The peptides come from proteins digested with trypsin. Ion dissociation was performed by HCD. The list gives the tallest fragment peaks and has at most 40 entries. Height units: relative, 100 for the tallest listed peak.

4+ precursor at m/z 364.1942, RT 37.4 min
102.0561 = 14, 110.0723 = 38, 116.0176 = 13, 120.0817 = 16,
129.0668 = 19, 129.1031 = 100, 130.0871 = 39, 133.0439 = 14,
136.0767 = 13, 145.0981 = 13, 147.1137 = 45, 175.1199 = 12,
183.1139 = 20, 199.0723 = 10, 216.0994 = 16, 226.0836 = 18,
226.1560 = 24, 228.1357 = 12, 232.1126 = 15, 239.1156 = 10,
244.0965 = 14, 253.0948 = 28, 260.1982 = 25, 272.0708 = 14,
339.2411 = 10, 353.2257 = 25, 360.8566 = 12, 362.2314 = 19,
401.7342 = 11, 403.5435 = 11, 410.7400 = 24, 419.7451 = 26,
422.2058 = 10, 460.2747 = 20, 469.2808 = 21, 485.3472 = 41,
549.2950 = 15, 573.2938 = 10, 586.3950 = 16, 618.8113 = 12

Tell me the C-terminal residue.
Lysine, symbol K.

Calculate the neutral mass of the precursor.
Take the m/z, subtract 1.00728, multiply what remains by 4, and you get 1452.748 Da.

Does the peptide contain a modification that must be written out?
Yes, the peptide has carbamidomethylation on C4.

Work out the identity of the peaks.
147.11 (y1 +K) | 260.20 (y2 +L) | 485.35 (y4 +PK) | 586.40 (y5 +T) | 362.23 (y6²⁺ +H) | 419.75 (y7²⁺ +D) | 469.28 (y8²⁺ +V) | 549.30 (y9²⁺ +C[+57.0215]) | 228.14 (b2 +LN) | 129.10 (y1-H2O) | 130.09 (y1-NH3) | 353.23 (y6-H2O²⁺) | 410.74 (y7-H2O²⁺) | 460.27 (y8-H2O²⁺) | 216.10 (internal NE-CO) | 226.08 (internal NE-H2O) | 226.16 (internal PK) | 239.12 (internal HT) | 244.10 (internal NE) | 253.09 (internal DH) | 339.24 (internal PKL) | 102.06 (imm. E) | 110.07 (imm. H) | 133.04 (imm. C(cam))

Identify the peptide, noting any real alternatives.
LNEC[+57.0215]VDHTPKLK (99%)

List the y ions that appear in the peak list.
y1, y2, y4, y5, y6, y7, y8 and y9.